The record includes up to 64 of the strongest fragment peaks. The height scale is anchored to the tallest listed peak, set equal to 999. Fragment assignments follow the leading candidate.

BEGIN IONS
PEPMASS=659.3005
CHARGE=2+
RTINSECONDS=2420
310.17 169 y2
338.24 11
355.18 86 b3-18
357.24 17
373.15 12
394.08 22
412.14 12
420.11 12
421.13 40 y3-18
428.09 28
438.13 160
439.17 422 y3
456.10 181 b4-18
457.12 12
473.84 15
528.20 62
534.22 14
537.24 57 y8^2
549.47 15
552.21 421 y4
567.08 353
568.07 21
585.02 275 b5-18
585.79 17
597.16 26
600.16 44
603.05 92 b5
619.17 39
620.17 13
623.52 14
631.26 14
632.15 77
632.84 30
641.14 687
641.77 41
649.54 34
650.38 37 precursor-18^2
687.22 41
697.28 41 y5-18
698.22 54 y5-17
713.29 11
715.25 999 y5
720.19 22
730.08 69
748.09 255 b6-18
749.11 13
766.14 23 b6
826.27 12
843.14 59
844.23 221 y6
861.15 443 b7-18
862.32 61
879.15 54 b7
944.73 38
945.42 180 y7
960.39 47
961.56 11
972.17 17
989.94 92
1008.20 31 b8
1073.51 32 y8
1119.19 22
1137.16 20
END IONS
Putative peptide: EDQTEYLEER(+6.02)
ID confidence: confident, 99%
Modifications: a heavy SILAC label on R10
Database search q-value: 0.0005
Observed mass: 1316.586 Da
Stretches of unproven order: E1-D2, E9-R10

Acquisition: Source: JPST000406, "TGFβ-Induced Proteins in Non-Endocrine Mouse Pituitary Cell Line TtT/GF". Material from Mus musculus was analysed. The sample: strain: TtT/GF; material: cultured cells; silac mix: vehicle (light) and SB431542 TGFβ receptor I inhibitor (heavy); fraction: fraction 1. The peptides come from proteins digested with trypsin. The data come from LTQ Orbitrap. The fragment scans are low resolution (about ±0.5 m/z).